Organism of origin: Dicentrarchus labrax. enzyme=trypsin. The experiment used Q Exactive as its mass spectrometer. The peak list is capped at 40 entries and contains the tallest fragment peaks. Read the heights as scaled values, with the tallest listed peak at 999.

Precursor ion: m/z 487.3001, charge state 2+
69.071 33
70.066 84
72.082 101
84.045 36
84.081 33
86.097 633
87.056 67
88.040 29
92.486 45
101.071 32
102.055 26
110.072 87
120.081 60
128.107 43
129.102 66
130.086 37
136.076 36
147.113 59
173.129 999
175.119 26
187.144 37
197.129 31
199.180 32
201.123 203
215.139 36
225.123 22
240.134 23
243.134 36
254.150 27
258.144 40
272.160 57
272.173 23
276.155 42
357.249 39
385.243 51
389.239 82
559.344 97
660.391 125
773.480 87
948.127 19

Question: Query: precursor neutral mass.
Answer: Result 972.586 Da; calc: (m/z − 1.00728) × 2.

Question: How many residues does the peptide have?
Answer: It contains 9 residues.

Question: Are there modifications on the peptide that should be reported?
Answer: Nope.

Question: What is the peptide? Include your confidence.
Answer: SIITGLLEK (0.99)

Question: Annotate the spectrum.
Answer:
m/z 84.045: E-H2O immonium
m/z 84.081: K-NH3 immonium
m/z 86.097: L/I immonium
m/z 102.055: E immonium
m/z 129.102: y1-H2O
m/z 130.086: y1-NH3
m/z 147.113: y1
m/z 173.129: a2
m/z 187.144: internal IT-CO
m/z 197.129: internal IT-H2O
m/z 201.123: b2
m/z 215.139: internal IT
m/z 225.123: internal LE-H2O
m/z 243.134: internal LE
m/z 254.150: internal ITG-H2O
m/z 258.144: y2-H2O
m/z 272.160: internal ITG
m/z 276.155: y2
m/z 385.243: internal IITG
m/z 389.239: y3
m/z 559.344: y5
m/z 660.391: y6
m/z 773.480: y7

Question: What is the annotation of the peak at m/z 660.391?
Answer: It is y6 at m/z 660.391: the last 6 residues (TGLLEK), charge 1+.

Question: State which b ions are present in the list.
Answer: b2.

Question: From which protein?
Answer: SEC24 homolog D, COPII coat complex component (sec24d, A0A8C4I6M0), residues 1004 to 1012.